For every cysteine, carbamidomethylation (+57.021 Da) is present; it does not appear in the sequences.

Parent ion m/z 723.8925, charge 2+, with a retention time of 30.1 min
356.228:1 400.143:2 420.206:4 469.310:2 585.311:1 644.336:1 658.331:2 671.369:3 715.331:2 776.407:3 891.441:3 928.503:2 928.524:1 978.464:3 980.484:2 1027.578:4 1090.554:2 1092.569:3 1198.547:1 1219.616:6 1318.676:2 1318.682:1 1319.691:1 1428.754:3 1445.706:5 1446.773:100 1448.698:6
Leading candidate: KVGALSDSGLVSEGK
ID confidence: 0.99
Elemental formula: C61H107N17O23; Calculated monoisotopic mass: 1445.7726 Da; Matched intensity: 80%; Backbone bonds with an ion: 8 of 14; Order taken from the database: G3-A4, S8-L10, S12-K15
Fragment assignments:
y4: 420.21
y8: 776.41
y9: 891.44
y10: 978.46
y13: 1219.62
y14: 1318.68
b4: 356.23
b5: 469.31
b7: 671.37
b10: 928.50
b11: 1027.58
parent: 1446.77
y14+i: 1319.69

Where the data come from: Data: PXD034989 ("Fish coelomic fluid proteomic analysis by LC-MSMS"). The protein sample was treated with trypsin for digestion. Run on timsTOF Pro.